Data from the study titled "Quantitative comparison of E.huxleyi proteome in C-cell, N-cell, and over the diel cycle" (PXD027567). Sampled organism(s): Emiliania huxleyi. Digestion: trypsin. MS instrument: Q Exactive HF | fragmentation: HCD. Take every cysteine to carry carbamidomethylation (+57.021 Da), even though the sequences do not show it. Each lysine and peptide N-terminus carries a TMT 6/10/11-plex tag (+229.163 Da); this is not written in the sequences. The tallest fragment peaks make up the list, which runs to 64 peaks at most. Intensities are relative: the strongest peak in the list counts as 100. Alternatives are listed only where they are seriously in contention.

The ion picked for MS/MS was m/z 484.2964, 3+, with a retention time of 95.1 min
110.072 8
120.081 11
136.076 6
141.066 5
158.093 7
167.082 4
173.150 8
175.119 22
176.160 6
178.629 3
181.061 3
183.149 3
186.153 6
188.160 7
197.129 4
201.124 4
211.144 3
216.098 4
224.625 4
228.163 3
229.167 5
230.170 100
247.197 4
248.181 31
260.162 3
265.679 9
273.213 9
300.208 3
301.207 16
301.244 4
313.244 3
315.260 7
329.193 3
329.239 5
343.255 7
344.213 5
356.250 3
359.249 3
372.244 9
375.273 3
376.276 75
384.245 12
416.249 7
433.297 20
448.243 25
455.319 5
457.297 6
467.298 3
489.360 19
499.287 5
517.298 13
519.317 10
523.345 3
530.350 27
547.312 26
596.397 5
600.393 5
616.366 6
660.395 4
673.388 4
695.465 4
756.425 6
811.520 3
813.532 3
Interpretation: AM[+15.9949]VLSSQIK
Probability: 0.99
PTMs: oxidation on M2; Elemental formula: C58[13C]8H117N13[15N]2O18S; Theoretical neutral mass: 1449.8631 Da; Explained intensity: 48%; Backbone bonds with an ion: 6 of 8; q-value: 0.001
Peak identities: [(230.170, "cleaved tag"), (376.276, "y1"), (547.312, "b3"), (448.243, "b2"), (489.360, "y2"), (301.207, "b1"), (384.245, "b2-CH4SO"), (519.317, "a3"), (273.213, "a1"), (600.393, "y3-NH3"), (344.213, "y4-NH3^2"), (596.397, "b4-CH4SO"), (660.395, "b4"), (359.249, "y1-NH3")]